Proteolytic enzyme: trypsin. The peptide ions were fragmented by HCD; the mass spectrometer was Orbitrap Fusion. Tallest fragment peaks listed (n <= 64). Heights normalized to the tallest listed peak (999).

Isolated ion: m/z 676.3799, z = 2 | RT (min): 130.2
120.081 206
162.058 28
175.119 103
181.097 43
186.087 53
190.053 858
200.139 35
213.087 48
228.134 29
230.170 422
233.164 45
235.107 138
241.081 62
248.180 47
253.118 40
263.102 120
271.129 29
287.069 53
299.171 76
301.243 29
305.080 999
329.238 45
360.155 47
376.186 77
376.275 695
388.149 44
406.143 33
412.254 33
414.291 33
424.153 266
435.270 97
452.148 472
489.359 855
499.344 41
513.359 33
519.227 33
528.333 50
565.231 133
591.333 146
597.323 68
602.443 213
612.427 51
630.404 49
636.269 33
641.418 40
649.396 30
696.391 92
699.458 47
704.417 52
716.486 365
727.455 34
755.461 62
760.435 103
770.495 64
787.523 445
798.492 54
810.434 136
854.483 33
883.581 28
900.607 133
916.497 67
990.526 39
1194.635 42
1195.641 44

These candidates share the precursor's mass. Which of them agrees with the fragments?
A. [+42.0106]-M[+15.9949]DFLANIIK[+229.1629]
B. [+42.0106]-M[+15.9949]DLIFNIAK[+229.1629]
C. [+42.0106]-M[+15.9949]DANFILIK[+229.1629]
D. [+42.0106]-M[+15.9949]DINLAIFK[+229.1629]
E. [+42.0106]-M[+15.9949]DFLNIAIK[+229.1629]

Result: A, [+42.0106]-M[+15.9949]DFLANIIK[+229.1629]. Matched b and y ion counts: 11 for A, 3 for B, 5 for C, 3 for D and 8 for E.

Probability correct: 0.99
Annotated peaks: 305.080 b2 | 190.053 b1 | 489.359 y2 | 376.275 y1 | 452.148 b3 | 787.523 y5 | 230.170 tag ion | 716.486 y4 | 424.153 a3 | 602.443 y3 | 120.081 imm. F | 235.107 int DF-CO | 565.231 b4 | 900.607 y6 | 263.102 int DF | 376.186 int DFL | 299.171 int LAN | 770.495 y5-NH3 | 241.081 b2-CH4SO | 186.087 int AN | 287.069 b2-H2O | 699.458 y4-NH3 | 388.149 b3-CH4SO | 200.139 int NI-CO | 412.254 int LANI | 636.269 b5 | 228.134 int NI | 883.581 y6-NH3 | 162.058 a1